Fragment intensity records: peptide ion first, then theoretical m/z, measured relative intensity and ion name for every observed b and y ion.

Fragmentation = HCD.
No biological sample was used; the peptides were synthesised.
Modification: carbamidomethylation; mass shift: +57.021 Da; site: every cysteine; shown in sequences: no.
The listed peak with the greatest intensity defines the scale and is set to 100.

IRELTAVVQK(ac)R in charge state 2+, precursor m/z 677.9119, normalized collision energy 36
175.119|78 <y1> / 270.192|24 <b2> / 345.224|13 <y2> / 392.240|3 <b7^2> / 399.235|17 <b3>
473.283|13 <y3> / 512.319|5 <b4> / 572.352|34 <y4> / 613.367|17 <b5> / 621.370|21 <y10^2>
671.420|35 <y5> / 684.404|26 <b6> / 742.457|53 <y6> / 783.472|62 <b7> / 843.505|79 <y7>
882.541|49 <b8> / 956.589|59 <y8> / 1010.599|39 <b9> / 1085.631|100 <y9> / 1180.705|24 <b10>

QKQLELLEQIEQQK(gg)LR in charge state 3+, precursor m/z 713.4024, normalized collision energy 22
175.119|36 <y1> / 257.161|6 <b2> / 288.203|30 <y2> / 385.219|18 <b3> / 393.733|16 <y5^2>
458.254|27 <y6^2> / 491.782|6 <b8^2> / 514.796|25 <y7^2> / 530.341|31 <y3> / 555.811|53 <b9^2>
578.825|22 <y8^2> / 612.353|34 <b10^2> / 627.346|13 <b5> / 643.347|31 <y9^2> / 658.399|42 <y4>
676.875|20 <b11^2> / 699.889|22 <y10^2> / 740.430|12 <b6> / 740.904|17 <b12^2> / 756.431|25 <y11^2>
786.458|66 <y5> / 804.933|11 <b13^2> / 820.952|23 <y12^2> / 853.514|13 <b7> / 877.494|27 <y13^2>
915.501|100 <y6> / 926.002|11 <b14^2> / 941.523|61 <y14^2> / 982.557|38 <b8> / 1028.585|31 <y7>
1110.615|15 <b9> / 1156.643|16 <y8>

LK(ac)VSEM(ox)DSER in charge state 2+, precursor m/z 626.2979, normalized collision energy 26
175.119|8 <y1> / 284.197|100 <b2> / 304.162|1 <y2> / 383.265|29 <b3> / 391.194|6 <y3>
435.169|10 <y7^2> / 470.297|3 <b4> / 484.703|3 <y8^2> / 506.221|4 <y4> / 569.756|18 <y9^2>
599.340|1 <b5> / 653.256|7 <y5> / 782.299|7 <y6> / 861.402|1 <b7> / 869.331|64 <y7>
968.399|88 <y8> / 1138.505|2 <y9>

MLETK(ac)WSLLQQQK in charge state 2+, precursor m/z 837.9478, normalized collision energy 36
147.113|22 <y1> / 245.132|86 <b2> / 275.171|20 <y2> / 374.174|33 <b3> / 403.230|29 <y3>
475.222|8 <b4> / 531.289|48 <y4> / 644.373|66 <y5> / 757.457|35 <y6> / 831.407|3 <b6>
844.489|100 <y7> / 1030.568|84 <y8> / 1200.674|15 <y9> / 1301.721|16 <y10> / 1430.764|10 <y11>

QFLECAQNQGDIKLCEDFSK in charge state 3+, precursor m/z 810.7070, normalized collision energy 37
147.113|46 <y1> / 234.145|85 <y2> / 276.134|47 <b2> / 381.213|69 <y3> / 389.218|38 <b3>
496.240|47 <y4> / 513.750|15 <y8^2> / 518.261|7 <b4> / 570.292|14 <y9^2> / 625.283|30 <y5>
656.316|11 <y11^2> / 720.345|4 <y12^2> / 749.329|5 <b6> / 777.367|14 <y13^2> / 785.313|76 <y6>
823.404|4 <b14^2> / 841.396|7 <y14^2> / 876.915|12 <y15^2> / 898.398|100 <y7> / 956.930|8 <y16^2>
1026.492|55 <y8> / 1139.577|38 <y9> / 1254.604|11 <y10> / 1311.625|42 <y11> / 1439.683|9 <y12>
1553.726|14 <y13>

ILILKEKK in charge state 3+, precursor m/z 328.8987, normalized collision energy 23
147.113|7 <y1> / 227.175|24 <b2> / 266.676|1 <y4^2> / 275.208|8 <y2> / 323.218|13 <y5^2>
340.259|2 <b3> / 379.760|66 <y6^2> / 404.250|7 <y3> / 436.302|100 <y7^2> / 532.345|23 <y4>
645.429|46 <y5> / 758.513|5 <y6>

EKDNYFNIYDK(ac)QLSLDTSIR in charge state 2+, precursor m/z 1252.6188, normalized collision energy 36
175.119|27 <y1> / 258.145|4 <b2> / 288.203|2 <y2> / 373.172|11 <b3> / 375.235|8 <y3>
476.283|100 <y4> / 487.215|8 <b4> / 591.310|20 <y5> / 650.278|7 <b5> / 704.394|12 <y6>
791.426|34 <y7> / 797.346|4 <b6> / 904.510|19 <y8> / 1024.473|3 <b8> / 1032.568|16 <y9>
1202.674|46 <y10> / 1317.701|20 <y11> / 1480.764|33 <y12> / 1593.848|10 <y13> / 1707.891|9 <y14>

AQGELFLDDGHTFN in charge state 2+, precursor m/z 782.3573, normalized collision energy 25
133.061|9 <y1> / 200.103|100 <b2> / 257.124|25 <b3> / 280.129|9 <y2> / 381.177|4 <y3>
386.167|44 <b4> / 499.251|29 <b5> / 518.236|9 <y4> / 533.235|5 <y9^2> / 575.257|20 <y5>
589.777|3 <y10^2> / 642.796|8 <b12^2> / 646.320|23 <b6> / 682.810|5 <y12^2> / 690.284|23 <y6>
716.331|8 <b13^2> / 746.839|10 <y13^2> / 759.404|14 <b7> / 805.311|68 <y7> / 874.430|5 <b8>
918.395|76 <y8> / 989.457|3 <b9> / 1046.479|4 <b10> / 1065.464|92 <y9> / 1178.548|46 <y10>
1183.538|4 <b11> / 1284.585|3 <b12> / 1307.590|8 <y11> / 1364.612|68 <y12> / 1431.654|2 <b13>

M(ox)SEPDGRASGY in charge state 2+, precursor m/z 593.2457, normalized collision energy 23
182.081|5 <y1> / 235.075|37 <b2> / 239.103|5 <y2> / 326.135|2 <y3> / 364.117|47 <b3>
397.172|1 <y4> / 411.691|8 <y8^2> / 474.198|7 <b9^2> / 476.212|3 <y9^2> / 502.709|8 <b10^2>
576.197|3 <b5> / 610.294|6 <y6> / 725.321|3 <y7> / 789.320|1 <b7> / 822.374|100 <y8>
860.357|2 <b8> / 947.389|3 <b9> / 951.417|11 <y9> / 1004.410|3 <b10> / 1038.449|5 <y10>

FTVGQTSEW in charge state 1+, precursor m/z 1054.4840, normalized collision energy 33
205.097|50 <y1> / 249.123|100 <b2> / 334.140|25 <y2> / 348.192|14 <b3> / 405.213|35 <b4>
421.172|17 <y3> / 522.219|23 <y4> / 533.272|27 <b5> / 634.320|15 <b6> / 650.278|12 <y5>
707.299|5 <y6> / 721.352|7 <b7> / 806.368|5 <y7> / 850.394|5 <b8>

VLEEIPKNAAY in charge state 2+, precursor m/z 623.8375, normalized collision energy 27
182.081|36 <y1> / 213.160|38 <b2> / 253.118|10 <y2> / 332.177|2 <y6^2> / 342.202|13 <b3>
453.240|4 <y8^2> / 471.245|33 <b4> / 497.782|6 <b9^2> / 517.761|2 <y9^2> / 533.301|3 <b10^2>
574.303|2 <y10^2> / 584.329|17 <b5> / 663.346|100 <y6> / 681.382|1 <b6> / 776.430|19 <y7>
905.473|20 <y8> / 923.520|2 <b8> / 994.557|12 <b9> / 1034.515|46 <y9> / 1065.594|17 <b10>
1147.599|4 <y10>

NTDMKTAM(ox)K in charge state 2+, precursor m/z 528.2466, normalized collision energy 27
147.113|45 <y1> / 216.098|79 <b2> / 294.148|16 <y2> / 331.125|24 <b3> / 363.188|16 <y6^2>
365.185|14 <y3> / 420.701|37 <y7^2> / 462.165|10 <b4> / 466.233|36 <y4> / 471.225|88 <y8^2>
594.328|27 <y5> / 725.368|43 <y6> / 762.345|12 <b7> / 840.395|100 <y7> / 909.380|17 <b8>
941.443|12 <y8>

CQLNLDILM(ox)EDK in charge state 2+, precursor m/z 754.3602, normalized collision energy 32
147.113|6 <y1> / 262.140|12 <y2> / 289.096|100 <b2> / 391.182|11 <y3> / 402.181|29 <b3>
516.224|8 <b4> / 538.218|24 <y4> / 629.308|4 <b5> / 651.302|30 <y5> / 744.334|4 <b6>
764.386|20 <y6> / 879.413|34 <y7> / 992.497|22 <y8> / 1106.540|38 <y9> / 1219.624|35 <y10>